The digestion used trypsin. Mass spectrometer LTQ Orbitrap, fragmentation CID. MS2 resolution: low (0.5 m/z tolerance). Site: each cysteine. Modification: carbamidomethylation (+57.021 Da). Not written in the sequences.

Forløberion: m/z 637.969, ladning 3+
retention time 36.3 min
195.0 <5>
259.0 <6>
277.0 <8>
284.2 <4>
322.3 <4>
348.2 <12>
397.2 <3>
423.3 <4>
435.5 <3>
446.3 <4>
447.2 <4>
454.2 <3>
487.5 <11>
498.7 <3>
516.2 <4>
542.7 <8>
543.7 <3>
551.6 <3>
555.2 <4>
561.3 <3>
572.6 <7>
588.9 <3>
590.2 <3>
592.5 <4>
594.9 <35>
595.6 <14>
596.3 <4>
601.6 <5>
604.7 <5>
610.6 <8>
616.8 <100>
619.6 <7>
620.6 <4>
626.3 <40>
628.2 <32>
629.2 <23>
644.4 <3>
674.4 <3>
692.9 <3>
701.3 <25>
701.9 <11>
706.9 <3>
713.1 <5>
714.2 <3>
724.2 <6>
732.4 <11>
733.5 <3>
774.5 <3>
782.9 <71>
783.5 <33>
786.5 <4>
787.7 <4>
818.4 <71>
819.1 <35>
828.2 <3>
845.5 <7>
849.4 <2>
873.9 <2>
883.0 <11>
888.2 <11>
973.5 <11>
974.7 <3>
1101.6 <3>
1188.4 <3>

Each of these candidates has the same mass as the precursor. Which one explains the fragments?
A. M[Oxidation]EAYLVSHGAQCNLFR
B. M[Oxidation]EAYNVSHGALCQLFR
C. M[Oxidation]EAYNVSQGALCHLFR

It is C, M[Oxidation]EAYNVSQGALCHLFR.

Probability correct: 0.99
Marked peaks: {"782.9": "y13 2+", "818.4": "y14 2+", "594.9": "y10 2+", "701.3": "y12 2+", "348.2": "b3", "732.4": "y5", "487.5": "y8 2+", "973.5": "y8", "883.0": "y15 2+", "277.0": "b2", "845.5": "y6", "724.2": "b6", "259.0": "b2-H2O", "322.3": "y2", "435.5": "y3", "498.7": "b9 2+", "644.4": "y11 2+", "551.6": "y9 2+", "1101.6": "y9", "733.5": "y5 13C"}